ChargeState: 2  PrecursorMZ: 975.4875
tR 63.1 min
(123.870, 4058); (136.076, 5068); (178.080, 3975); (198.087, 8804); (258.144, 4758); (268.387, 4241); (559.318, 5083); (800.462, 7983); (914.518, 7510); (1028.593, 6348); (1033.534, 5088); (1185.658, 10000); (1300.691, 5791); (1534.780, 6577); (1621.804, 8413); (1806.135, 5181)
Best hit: GSAISSFDGTLNGALGVQQK
Confidence in the match: 90%
Also possible: none in contention
PTMs: none; Precursor error: -12.8 ppm; Explained intensity: 66%; Protein: Cell wall mannoprotein 1 (AO090023000804, Q2UGK8); Species: Aspergillus oryzae; Cleavage: one end was not made by the enzyme; Residues the ladder does not order: G1-I4, S6-F7, G9-L11, G13-L15, G16-K20
Peak labels: y5 559.32, y8 800.46, y9 914.52, y12 1185.66, y13 1300.69, y15 1534.78, y16 1621.80, y2-NH3 258.14, b3-H2O 198.09

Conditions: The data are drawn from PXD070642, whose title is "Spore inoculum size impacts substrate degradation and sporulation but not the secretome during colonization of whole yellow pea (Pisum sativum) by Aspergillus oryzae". Species in the dataset: Lathyrus oleraceus and Aspergillus oryzae RIB40. Sample conditions: material: aqueous extract of colonized pea; time: 7 days; medium: whole yellow pea (solid-state fermentation). Peptides were produced with trypsin as the protease. Instrument = Orbitrap Exploris 480.